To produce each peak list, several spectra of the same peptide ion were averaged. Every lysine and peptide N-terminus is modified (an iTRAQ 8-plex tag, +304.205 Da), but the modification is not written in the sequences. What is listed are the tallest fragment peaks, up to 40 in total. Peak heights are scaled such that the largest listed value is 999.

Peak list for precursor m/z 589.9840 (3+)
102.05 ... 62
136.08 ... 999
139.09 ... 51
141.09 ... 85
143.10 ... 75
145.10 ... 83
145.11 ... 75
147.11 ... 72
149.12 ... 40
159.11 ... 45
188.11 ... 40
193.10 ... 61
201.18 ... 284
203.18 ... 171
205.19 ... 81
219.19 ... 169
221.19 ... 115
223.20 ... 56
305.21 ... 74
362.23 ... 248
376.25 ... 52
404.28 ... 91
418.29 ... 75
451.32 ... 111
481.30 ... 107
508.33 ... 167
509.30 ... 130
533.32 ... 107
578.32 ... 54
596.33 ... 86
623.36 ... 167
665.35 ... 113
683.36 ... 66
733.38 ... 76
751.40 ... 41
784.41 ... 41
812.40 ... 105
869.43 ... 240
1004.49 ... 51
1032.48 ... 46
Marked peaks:
y1 +K 451.32
y2 +G 508.33
y3 +D 623.36
b1 +G 362.23
b2 +F 509.30
b3 +S 596.33
b4 +S 683.36
b5 +E 812.40
b6 +G 869.43
b7 +Y 1032.48
b3-H2O 578.32
b4-H2O 665.35
a2 481.30
a5 784.41
a7 1004.49
imm E 102.05
imm Y 136.08
intact tag 305.21
Candidate: GFSSEGYIDGK (99%)
PTMs: only the fixed ones; Chemical formula: C65[13C]14H122N18[15N]2O25; Calculated monoisotopic mass: 1766.9300 Da; Protein: 3-oxoacyl-[acyl-carrier-protein] synthase I, chloroplastic (KAS1, P52410); Location: 113-123; Organism: Arabidopsis thaliana; Order taken from the database: none

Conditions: Sample organism: Arabidopsis thaliana. Precursor fragmentation: HCD.